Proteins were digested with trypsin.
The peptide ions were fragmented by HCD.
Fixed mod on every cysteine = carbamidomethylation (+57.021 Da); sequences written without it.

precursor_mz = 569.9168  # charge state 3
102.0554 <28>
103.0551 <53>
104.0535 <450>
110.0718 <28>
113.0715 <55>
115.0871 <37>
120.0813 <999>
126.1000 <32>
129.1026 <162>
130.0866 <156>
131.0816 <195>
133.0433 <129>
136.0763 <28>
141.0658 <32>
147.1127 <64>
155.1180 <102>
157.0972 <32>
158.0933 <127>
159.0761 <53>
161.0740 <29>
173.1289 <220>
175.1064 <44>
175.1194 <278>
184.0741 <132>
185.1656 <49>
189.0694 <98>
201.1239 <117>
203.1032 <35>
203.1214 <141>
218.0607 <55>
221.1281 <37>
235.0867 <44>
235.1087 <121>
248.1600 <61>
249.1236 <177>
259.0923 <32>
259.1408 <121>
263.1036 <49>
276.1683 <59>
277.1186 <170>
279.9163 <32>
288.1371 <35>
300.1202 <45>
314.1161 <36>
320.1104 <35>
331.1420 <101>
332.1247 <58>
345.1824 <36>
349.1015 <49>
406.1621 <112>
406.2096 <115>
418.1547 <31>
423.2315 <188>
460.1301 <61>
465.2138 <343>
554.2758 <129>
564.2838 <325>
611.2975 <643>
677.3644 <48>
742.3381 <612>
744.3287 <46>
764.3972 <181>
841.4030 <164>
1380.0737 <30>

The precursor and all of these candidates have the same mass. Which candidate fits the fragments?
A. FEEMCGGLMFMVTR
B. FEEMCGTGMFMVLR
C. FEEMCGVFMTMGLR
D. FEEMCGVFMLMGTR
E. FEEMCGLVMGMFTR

FEEMCGLVMGMFTR, option E.

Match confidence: 99%
Ion assignments: 102.06: immonium E | 104.05: immonium M | 120.08: immonium F | 133.04: immonium C(cam) | 158.09: y1-NH3 | 161.07: internal MG-CO | 175.12: y1 | 189.07: internal MG | 218.06: internal CG | 249.12: a2 | 259.09: internal EE | 259.14: y2-NH3 | 276.17: y2 | 277.12: b2 | 288.14: internal VMG | 320.11: internal MGM | 331.14: internal CGL | 349.10: internal MCG | 406.16: b3 | 406.21: y3-NH3 | 423.23: y3 | 554.28: y4 | 611.30: y5 | 742.34: y6 | 841.40: y7